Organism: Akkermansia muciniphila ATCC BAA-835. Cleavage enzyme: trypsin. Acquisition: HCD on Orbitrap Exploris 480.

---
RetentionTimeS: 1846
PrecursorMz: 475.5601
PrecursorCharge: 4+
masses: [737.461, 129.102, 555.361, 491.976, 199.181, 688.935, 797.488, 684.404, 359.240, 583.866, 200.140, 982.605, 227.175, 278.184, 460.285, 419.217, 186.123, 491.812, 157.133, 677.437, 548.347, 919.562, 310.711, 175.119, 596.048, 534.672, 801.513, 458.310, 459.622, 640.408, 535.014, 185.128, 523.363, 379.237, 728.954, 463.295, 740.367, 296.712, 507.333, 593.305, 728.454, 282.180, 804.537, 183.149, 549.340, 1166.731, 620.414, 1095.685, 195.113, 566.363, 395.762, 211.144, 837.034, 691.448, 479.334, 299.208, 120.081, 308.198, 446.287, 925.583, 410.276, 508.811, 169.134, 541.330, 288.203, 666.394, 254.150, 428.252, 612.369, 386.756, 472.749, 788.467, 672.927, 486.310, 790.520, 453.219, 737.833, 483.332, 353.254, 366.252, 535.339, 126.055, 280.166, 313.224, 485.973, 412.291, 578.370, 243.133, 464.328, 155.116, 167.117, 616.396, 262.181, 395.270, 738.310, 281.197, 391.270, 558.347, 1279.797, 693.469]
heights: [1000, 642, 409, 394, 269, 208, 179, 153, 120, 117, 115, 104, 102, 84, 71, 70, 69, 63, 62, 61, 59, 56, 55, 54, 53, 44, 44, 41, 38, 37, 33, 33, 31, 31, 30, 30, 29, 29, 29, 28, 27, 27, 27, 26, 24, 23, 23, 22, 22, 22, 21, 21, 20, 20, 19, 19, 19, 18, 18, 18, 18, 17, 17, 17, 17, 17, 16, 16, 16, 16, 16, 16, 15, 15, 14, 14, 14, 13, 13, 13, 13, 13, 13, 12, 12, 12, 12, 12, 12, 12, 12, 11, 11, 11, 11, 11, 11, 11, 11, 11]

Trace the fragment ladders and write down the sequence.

The neutral mass calculated from the precursor m/z 475.5601 and charge 4+ is 1898.211 Da.

Start at 19.018 (water plus a proton) and follow the y series from the C-terminus:
y1 175.119: +156.101 = R
y2 288.203: +113.084 = L/I
y3 359.240: +71.037 = A
y4 458.310: +99.070 = V
y5 555.361: +97.051 = P
y6 684.404: +129.043 = E
y7 797.488: +113.084 = L/I
y8 925.583: +128.095 = K
y9 982.605: +57.022 = G
y10 1095.685: +113.080 = L/I
y11 1166.731: +71.046 = A
Interval from the last y ion to the full peptide (MH+): 732.49 = a stretch that the mass alone does not identify

Series: b; read from: N-terminus; start: a proton (1.007):
b2 227.175: +226.168 = maybe L/I + L/I
b? 523.363: +296.188 = a stretch that the mass alone does not identify
b? 620.414: +97.051 = P
b? 804.537: +184.123 = a gap, perhaps A + L/I

Between the cleavages of b 620.414 and y 1166.731, by the precursor mass: 113.08 = L/I

Reading, N- to C-terminus: {226.168}{296.188}PLALGKLEPVALR (unresolved stretches are given as masses). Leu and Ile weigh the same, so both are written L.

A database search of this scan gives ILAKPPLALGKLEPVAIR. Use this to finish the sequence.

Gap 226.168 -> IL (226.168)
Gap 296.188 -> AKP (296.185)
Calculated mass 1898.208 Da; observed 1898.211 Da.

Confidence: confident, 99%
Fragment annotation: 175.119 = y1, 288.203 = y2, 359.240 = y3, 458.310 = y4, 555.361 = y5, 278.184 = y5++, 684.404 = y6, 797.488 = y7, 925.583 = y8, 463.295 = y8++, 982.605 = y9, 1095.685 = y10, 548.347 = y10++, 1166.731 = y11, 583.866 = y11++, 640.408 = y12++, 688.935 = y13++, 459.622 = y13+++, 737.461 = y14++, 491.976 = y14+++, 801.513 = y15++, 534.672 = y15+++, 837.034 = y16++, 596.048 = y17+++, 227.175 = b2, 523.363 = b5, 262.181 = b5++, 620.414 = b6, 310.711 = b6++, 804.537 = b8, 672.927 = b13++, 666.394 = y6-H2O, 728.454 = y14-H2O++, 728.954 = y14-NH3++, 199.181 = a2, 157.133 = internal-LA-CO, 167.117 = internal-PP-CO, 183.149 = internal-PL-CO, 185.128 = internal-LA, 186.123 = internal-GK, 195.113 = internal-PP, 200.140 = internal-AK, 211.144 = internal-PL, 243.133 = internal-LE, 282.180 = internal-PLA, 299.208 = internal-LGK, 308.198 = internal-PPL, 313.224 = internal-LAK, 379.237 = internal-PPLA, 410.276 = internal-LAKP, 412.291 = internal-LGKL, 428.252 = internal-GKLE, 549.340 = internal-PPLALG